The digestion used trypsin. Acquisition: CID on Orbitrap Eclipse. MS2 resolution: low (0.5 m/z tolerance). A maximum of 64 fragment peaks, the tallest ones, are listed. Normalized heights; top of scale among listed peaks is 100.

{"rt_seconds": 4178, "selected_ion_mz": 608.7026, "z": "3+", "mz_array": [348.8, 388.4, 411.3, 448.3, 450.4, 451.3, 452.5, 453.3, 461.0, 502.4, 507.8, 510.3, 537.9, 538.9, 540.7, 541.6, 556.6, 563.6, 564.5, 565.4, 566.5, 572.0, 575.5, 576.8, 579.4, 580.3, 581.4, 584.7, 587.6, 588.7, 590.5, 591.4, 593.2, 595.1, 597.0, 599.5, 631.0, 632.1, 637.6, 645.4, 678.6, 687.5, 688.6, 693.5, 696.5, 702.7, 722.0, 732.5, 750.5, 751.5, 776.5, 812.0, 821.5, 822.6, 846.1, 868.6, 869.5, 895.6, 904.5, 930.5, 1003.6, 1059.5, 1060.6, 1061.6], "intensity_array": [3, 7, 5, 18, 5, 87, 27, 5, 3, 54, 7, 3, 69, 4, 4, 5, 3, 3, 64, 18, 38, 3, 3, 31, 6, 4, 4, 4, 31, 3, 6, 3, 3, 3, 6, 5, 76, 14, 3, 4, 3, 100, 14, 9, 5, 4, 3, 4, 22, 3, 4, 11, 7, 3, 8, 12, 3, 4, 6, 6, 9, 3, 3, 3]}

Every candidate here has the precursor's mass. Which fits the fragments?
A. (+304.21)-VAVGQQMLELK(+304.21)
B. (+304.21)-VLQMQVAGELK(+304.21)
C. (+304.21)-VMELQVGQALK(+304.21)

Answer: B

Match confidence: 99%
Fragment ions: 411.3: y_5^2, 451.3: y_1, 452.5: y_1 M+1, 461.0: y_6^2, 502.4: b_6^2, 537.9: b_7^2, 564.5: y_2, 565.4: y_2 M+1, 566.5: b_8^2, 590.5: y_8^2, 631.0: b_9^2, 687.5: b_10^2, 693.5: y_3, 732.5: y_4-H2O, 750.5: y_4, 751.5: y_4 M+1, 776.5: b_4, 821.5: y_5, 822.6: y_5 M+1, 904.5: b_5, 1003.6: b_6